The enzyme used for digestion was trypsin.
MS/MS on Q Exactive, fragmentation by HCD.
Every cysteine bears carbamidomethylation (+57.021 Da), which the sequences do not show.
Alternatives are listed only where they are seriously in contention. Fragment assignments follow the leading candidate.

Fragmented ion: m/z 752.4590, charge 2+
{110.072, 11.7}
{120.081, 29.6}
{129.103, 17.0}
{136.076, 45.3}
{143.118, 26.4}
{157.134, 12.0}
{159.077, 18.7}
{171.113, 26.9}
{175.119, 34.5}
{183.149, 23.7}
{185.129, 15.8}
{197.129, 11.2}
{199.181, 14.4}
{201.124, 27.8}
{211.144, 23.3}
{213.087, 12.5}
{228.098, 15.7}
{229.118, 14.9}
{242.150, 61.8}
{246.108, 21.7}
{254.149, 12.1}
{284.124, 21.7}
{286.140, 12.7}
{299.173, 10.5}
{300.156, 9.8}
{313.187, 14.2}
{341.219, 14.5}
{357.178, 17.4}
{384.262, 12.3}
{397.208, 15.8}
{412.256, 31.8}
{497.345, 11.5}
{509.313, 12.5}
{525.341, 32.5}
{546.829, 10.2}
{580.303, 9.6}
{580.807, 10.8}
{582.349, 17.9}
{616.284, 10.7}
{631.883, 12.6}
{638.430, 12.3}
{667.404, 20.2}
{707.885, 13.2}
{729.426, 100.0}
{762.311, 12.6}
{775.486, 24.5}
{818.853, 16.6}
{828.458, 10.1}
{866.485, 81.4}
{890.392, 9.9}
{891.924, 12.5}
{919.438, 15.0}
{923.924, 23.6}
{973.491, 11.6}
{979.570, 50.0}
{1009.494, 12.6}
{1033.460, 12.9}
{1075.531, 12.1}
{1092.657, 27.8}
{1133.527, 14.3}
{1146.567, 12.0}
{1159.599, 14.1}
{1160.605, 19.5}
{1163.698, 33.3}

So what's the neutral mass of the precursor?
From (m/z − 1.00728) × 2 we get 1502.903 Da.

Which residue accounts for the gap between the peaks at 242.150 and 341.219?
The gap amounts to 99.069; the matching residue is valine (V) at residue mass 99.068.

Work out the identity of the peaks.
imm H at 110.072; a2 at 143.118; int IA-CO at 157.134; b2 at 171.113; y1 at 175.119; int IA at 185.129; b3 at 242.150; b4 at 341.219; a5 at 384.262; b5 at 412.256; a6 at 497.345; b6 at 525.341; y10^2 at 546.829; y11^2 at 582.349; y12^2 at 631.883; b7 at 638.430; y13^2 at 667.404; y7 at 729.426; b8 at 775.486; y8 at 866.485; y9 at 979.570; y10 at 1092.657; y11 at 1163.698

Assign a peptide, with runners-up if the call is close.
GIAVALLHPGLVSTR (prob. 0.99)

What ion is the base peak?
m/z 729.426 is labelled y7, which refers to the last 7 residues (PGLVSTR), charge 1+.

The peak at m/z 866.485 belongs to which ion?
The signal at m/z 866.485 corresponds to y8, namely the last 8 residues (HPGLVSTR), charge 1+.

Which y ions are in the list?
y1, y7, y8, y9, y10, y11, y12 and y13.

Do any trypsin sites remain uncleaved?
None present.